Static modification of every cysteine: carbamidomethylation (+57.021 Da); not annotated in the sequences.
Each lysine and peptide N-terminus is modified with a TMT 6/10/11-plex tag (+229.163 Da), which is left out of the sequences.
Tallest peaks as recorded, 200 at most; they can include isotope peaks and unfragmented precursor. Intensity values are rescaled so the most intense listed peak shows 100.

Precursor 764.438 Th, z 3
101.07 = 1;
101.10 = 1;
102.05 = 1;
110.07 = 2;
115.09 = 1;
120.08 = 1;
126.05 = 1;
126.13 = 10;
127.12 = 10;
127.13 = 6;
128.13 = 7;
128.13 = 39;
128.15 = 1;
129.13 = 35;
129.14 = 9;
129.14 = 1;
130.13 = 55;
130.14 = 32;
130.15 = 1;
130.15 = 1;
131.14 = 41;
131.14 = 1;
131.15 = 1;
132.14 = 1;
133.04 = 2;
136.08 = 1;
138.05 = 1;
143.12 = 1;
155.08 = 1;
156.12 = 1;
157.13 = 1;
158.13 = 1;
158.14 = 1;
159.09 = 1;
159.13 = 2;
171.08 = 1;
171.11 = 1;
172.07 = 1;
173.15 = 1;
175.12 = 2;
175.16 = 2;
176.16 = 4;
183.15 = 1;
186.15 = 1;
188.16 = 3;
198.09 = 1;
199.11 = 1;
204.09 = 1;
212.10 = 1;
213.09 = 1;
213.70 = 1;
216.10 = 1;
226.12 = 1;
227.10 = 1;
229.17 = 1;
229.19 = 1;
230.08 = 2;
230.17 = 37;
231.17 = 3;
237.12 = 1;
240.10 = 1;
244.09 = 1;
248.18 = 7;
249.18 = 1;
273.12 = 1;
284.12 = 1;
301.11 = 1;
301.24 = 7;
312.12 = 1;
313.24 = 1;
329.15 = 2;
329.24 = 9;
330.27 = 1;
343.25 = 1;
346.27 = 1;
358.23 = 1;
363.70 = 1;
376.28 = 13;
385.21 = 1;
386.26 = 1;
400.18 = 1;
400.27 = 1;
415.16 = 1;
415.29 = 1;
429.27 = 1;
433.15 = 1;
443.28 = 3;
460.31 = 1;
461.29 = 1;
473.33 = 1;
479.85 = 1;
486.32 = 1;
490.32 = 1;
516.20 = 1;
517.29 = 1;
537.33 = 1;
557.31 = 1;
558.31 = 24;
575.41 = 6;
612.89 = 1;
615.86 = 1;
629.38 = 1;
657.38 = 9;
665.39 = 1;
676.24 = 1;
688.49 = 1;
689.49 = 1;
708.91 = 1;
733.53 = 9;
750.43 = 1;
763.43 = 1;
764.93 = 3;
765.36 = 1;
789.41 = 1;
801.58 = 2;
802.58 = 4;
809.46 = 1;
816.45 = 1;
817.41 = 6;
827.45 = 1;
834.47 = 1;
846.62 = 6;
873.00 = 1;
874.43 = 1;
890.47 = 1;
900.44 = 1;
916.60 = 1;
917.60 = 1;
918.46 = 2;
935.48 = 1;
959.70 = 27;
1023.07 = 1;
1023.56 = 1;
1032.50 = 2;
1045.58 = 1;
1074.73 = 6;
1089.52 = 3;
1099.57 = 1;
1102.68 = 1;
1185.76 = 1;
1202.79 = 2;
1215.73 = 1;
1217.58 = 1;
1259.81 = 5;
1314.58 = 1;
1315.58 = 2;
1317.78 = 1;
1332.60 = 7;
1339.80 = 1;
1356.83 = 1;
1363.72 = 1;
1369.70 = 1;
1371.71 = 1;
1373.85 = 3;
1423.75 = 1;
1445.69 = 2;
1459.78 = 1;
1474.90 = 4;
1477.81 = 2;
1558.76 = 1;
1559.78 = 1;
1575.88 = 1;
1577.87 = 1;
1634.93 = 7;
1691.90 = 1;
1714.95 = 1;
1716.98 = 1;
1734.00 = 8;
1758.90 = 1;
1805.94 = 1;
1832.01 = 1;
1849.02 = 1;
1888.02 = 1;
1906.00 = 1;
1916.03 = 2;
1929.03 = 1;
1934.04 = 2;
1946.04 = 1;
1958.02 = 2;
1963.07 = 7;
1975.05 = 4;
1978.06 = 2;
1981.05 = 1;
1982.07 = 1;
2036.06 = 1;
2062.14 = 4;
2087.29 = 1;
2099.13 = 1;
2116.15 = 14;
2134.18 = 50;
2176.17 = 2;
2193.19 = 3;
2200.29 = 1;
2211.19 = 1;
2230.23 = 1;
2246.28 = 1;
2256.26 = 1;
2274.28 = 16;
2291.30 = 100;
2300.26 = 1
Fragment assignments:
Q immonium: 101.07
tag reporter: 126.13
tag reporter: 127.12
tag reporter: 127.13
tag reporter: 128.13
tag reporter: 128.13
tag reporter: 129.13
tag reporter: 129.14
tag reporter: 129.14
tag reporter: 130.13
tag reporter: 130.14
tag reporter: 130.15
tag reporter: 131.14
tag reporter: 131.14
tag reporter: 131.15
tag reporter iso1: 132.14
C(cam) immonium: 133.04
cleaved tag: 230.17
cleaved tag iso1: 231.17
TNG internal: 273.12
GQD internal: 301.11
a1+: 301.24
NDV internal: 329.15
b1+: 329.24
y1+: 376.28
NGQD internal: 415.16
a2+: 415.29
CTNG internal: 433.15
b2+: 443.28
b3+: 558.31
a4+: 629.38
b4+: 657.38
y2+: 733.53
a5+: 789.41
y10-NH3++: 809.46
b5+: 817.41
y3+: 846.62
a6+: 890.47
b6-H2O+: 900.44
b6+: 918.46
y4+: 959.70
b7+: 1032.50
y5+: 1074.73
b8+: 1089.52
y6-NH3+: 1185.76
y6+: 1202.79
b9+: 1217.58
y7+: 1259.81
b10-H2O+: 1314.58
b10-NH3+: 1315.58
b10+: 1332.60
y8-NH3+: 1356.83
y8+: 1373.85
b11+: 1445.69
y9+: 1474.90
b12+: 1558.76
b12+ iso1: 1559.78
y10+: 1634.93
y11-NH3+: 1716.98
y11+: 1734.00
y12-NH3+: 1832.01
y12+: 1849.02
b13+: 1916.03
y13-NH3+: 1946.04
y13+: 1963.07
precursor+: 2291.30
Putative peptide: VNDVCTNGQDLIKK
Estimated confidence: 0.99
Modifications: only the fixed ones
Calculated monoisotopic mass: 2290.2924 Da
Source protein: Spectrin alpha chain, non-erythrocytic 1 (SPTAN1, Q13813)
Residues: 1926-1939
Organism: Homo sapiens
Precursor neutral mass: 2290.292 Da
Order taken from the database: none

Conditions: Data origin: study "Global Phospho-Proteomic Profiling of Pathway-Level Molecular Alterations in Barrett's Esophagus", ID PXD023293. Material from Homo sapiens was analysed. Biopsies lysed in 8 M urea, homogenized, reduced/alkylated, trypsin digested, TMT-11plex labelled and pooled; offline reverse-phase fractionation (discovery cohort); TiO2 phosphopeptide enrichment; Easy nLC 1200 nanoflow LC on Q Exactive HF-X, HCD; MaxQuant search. Sample details: material: esophageal biopsy; multiplexed: Barrett's esophagus, paired adjacent normal and non-Barrett's control biopsies. The enzyme used for digestion was trypsin. Mass spectrometer used: Q Exactive HF-X. Fragments with a clear isotope pattern were recalculated as singly charged ions.